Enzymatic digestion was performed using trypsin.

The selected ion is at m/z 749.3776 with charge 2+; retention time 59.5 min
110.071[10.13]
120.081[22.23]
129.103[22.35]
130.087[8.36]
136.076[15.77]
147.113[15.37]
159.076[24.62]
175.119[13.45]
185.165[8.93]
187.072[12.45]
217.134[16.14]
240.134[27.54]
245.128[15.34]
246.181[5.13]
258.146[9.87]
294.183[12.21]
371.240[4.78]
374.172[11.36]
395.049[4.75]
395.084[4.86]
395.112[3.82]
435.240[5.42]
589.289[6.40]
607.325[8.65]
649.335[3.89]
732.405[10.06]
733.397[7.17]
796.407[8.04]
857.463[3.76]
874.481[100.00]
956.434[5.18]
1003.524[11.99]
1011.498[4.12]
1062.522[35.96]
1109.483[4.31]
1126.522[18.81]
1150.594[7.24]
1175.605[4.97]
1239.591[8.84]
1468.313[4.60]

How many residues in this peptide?
13 amino acid residues.

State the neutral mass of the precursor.
The m/z less the proton mass (1.00728), all multiplied by 2, is 1496.741 Da.

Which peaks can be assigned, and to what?
175.119 is y1, 607.325 is y5, 874.481 is y8, 1003.524 is y9, 1150.594 is y10, 371.240 is y3-H2O, 857.463 is y8-NH3, 374.172 is internal PFE, 120.081 is immonium F, 136.076 is immonium Y

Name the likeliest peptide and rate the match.
YSPFEPGISMTIR
Conf.: probable, 95%
Likely interfering peptide: ASVIDNTFVDM[Oxidation]LR, 2+, precursor 748.87. Ions: 159.076 is b2, 258.146 is b3, 435.240 is y3, 649.335 is y5, 796.407 is y6, 1011.498 is y8, 1126.522 is y9